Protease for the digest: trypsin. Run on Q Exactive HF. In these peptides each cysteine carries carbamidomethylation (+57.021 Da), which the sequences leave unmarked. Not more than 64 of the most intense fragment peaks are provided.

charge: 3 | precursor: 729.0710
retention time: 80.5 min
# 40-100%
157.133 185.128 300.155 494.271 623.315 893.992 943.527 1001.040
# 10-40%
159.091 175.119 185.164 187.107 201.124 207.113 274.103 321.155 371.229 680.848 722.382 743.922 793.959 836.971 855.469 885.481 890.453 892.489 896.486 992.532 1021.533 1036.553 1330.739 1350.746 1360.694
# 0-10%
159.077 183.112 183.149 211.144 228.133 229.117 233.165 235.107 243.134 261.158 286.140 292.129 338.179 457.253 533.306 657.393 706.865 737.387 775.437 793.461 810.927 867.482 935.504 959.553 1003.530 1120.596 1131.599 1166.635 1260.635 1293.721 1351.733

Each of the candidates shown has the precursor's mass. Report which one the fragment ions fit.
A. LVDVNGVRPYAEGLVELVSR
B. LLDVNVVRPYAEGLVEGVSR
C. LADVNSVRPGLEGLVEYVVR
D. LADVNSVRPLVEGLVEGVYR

The answer is D. Counting the matched b and y ions gives 2 for A, 2 for B, 12 for C and 22 for D.

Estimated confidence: 99%
Fragment annotation: 157.133 [a2], 175.119 [y1], 183.149 [int. PL-CO], 185.128 [b2], 187.107 [int. SV], 201.124 [int. VE-CO], 211.144 [int. PL], 229.117 [int. VE], 286.140 [int. ADV], 300.155 [b3], 321.155 [y2-NH3], 338.179 [y2], 457.253 [int. NSVR], 494.271 [y4], 533.306 [b10++], 623.315 [y5], 722.382 [y6], 743.922 [y13++], 793.461 [y14++], 836.971 [y15++], 855.469 [b8], 885.481 [y16-NH3++], 892.489 [y8], 893.992 [y16++], 943.527 [y17++], 992.532 [y18-NH3++], 1001.040 [y18++], 1021.533 [y9], 1036.553 [y19++], 1120.596 [y10], 1293.721 [b12], 1330.739 [y12], 1350.746 [b13]